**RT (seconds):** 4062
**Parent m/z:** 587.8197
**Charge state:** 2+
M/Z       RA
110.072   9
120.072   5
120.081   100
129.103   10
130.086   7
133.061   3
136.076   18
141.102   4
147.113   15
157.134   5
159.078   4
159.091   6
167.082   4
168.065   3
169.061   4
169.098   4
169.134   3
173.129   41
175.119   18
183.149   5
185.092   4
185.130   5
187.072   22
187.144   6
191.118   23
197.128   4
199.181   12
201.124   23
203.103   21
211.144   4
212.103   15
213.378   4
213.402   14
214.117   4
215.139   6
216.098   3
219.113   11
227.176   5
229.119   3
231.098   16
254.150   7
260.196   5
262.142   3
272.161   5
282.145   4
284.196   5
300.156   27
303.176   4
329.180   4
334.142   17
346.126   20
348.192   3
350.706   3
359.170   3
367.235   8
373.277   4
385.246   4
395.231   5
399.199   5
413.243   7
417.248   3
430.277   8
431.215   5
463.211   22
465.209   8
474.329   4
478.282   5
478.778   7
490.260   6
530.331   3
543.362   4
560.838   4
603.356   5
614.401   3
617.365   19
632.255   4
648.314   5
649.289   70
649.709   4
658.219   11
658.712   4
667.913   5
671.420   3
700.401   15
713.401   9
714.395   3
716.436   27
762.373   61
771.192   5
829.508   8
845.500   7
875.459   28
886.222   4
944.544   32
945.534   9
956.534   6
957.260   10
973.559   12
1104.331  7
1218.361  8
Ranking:
* TEDIVSLIER - 99%
Modified residues: none | Molecular formula: C50H87N13O19 | Calculated monoisotopic mass: 1173.6241 Da | Mass error: +0.6 ppm | Intensity explained: 15% | Taxon: Danio rerio | Precursor neutral mass: 1173.625 Da
What each peak is: y1 (175.119), a2 (203.103), b2 (231.098), b3 (346.126), y3 (417.248), y4 (530.331), y5 (617.365), y6 (716.436), y8 (944.544)
Likely co-fragmented peptide: TVQELETLLK/2 at m/z 587.34, with y1 (147.113), b2 (201.124), y2 (260.196), b3 (329.180), y4 (474.329), y7 (845.500), y8 (973.559)

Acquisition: Sample organism: Danio rerio. Sample details: material: gastrointestinal tract. Digestion was done with trypsin. Recorded with HCD fragmentation (instrument: Q Exactive HF).